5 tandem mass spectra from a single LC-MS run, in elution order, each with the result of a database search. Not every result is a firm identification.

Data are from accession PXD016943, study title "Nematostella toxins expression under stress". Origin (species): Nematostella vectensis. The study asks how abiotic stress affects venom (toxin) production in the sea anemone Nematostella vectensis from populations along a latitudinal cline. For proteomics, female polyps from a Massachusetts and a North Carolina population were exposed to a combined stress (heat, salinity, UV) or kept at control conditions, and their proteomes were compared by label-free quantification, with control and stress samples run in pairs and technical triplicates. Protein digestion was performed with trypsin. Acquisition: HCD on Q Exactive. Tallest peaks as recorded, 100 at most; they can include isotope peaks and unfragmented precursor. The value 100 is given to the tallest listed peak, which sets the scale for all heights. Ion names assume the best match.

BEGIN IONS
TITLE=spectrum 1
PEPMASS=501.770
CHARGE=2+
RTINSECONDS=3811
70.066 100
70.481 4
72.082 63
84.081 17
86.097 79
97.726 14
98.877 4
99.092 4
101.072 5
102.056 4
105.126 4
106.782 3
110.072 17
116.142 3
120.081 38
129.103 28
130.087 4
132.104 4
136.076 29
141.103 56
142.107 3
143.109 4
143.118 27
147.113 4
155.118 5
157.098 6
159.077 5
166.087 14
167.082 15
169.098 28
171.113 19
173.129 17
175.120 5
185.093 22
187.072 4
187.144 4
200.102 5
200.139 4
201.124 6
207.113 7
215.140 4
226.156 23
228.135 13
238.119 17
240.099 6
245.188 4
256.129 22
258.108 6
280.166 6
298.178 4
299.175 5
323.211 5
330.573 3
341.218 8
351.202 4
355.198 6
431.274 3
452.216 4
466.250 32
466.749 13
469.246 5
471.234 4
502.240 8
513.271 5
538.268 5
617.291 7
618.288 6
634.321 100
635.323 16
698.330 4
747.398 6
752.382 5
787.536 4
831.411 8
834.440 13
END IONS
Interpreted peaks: none
Rank 1: no confident match

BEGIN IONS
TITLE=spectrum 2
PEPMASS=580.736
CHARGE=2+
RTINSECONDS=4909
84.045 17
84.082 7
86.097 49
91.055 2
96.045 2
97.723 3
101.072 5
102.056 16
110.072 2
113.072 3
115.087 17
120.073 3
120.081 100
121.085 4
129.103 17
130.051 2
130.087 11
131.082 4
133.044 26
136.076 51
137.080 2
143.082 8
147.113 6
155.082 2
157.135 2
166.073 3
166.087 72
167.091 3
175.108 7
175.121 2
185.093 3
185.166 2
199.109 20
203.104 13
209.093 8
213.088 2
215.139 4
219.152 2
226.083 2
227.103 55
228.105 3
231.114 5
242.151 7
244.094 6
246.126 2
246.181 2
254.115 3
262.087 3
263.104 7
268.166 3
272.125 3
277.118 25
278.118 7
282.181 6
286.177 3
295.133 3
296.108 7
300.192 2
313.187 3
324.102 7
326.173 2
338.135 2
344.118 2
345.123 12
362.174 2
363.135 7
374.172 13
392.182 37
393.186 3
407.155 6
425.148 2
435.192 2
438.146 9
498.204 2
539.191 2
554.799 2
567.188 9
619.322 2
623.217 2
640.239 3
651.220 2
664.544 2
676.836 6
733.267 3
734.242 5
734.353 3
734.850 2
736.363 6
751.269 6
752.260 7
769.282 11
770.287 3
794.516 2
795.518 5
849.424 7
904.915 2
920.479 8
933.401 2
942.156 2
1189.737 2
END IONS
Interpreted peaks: none
Rank 1: no confident match

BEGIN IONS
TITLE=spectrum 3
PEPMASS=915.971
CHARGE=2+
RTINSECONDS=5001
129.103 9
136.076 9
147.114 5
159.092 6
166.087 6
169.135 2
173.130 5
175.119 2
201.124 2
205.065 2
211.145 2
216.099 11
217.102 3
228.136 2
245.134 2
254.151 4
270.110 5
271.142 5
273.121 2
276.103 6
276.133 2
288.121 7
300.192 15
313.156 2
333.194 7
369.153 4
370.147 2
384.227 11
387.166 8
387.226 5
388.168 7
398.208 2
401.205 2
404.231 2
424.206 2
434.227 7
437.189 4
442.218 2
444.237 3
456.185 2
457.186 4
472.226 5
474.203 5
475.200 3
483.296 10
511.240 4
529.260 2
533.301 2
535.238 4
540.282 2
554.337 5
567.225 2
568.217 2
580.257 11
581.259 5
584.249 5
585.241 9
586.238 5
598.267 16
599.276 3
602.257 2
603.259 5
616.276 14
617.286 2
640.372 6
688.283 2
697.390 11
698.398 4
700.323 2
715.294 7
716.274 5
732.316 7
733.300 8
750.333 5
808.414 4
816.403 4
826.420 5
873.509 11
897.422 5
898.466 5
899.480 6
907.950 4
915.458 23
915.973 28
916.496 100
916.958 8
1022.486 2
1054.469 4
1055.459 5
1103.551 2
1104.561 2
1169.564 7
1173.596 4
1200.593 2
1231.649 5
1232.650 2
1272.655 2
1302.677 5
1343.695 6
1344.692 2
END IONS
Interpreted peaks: y1 at 147.114, y2 at 333.194, y3 at 404.231, y9 at 1103.551, y10 at 1231.649, y11 at 1302.677, b3 at 288.121, b4 at 401.205, b5 at 529.260, b11 at 1200.593, y1-H2O at 129.103, b3-H2O at 270.110, precursor++ at 915.973, imm. W at 159.092, y9 isotope at 1104.561, y10 isotope at 1232.650
Rank 1: ASEIQAKEDEVVQAWK
Posterior probability: 90%
PTMs: none
Intensity explained: 15%
Backbone bonds with an ion: 9 of 15
Residues the ladder does not order: A1-E3, E8-V11, V12-Q13

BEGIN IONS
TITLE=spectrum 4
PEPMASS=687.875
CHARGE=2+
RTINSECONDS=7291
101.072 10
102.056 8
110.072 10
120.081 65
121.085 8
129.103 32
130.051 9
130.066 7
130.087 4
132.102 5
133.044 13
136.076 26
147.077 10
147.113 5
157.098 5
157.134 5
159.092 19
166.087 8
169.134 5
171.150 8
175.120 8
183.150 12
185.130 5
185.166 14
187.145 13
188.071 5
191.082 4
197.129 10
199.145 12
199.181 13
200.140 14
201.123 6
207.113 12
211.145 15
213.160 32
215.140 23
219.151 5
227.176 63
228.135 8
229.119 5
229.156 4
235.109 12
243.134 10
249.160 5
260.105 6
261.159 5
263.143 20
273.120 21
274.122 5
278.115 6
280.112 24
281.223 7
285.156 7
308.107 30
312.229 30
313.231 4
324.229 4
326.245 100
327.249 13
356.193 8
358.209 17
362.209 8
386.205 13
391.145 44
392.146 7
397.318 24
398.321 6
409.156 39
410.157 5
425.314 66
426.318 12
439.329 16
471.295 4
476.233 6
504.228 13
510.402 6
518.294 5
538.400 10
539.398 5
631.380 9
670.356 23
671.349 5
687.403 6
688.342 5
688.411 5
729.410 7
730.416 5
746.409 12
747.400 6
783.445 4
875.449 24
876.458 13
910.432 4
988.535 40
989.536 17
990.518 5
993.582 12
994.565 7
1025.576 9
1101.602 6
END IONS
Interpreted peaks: none
Rank 1: unidentified

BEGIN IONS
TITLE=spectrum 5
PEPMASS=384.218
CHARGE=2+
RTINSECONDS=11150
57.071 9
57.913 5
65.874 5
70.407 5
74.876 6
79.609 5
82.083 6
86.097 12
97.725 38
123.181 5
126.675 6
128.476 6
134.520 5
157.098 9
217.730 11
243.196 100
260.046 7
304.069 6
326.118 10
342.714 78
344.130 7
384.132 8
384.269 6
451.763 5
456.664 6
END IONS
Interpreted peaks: none
Rank 1: none found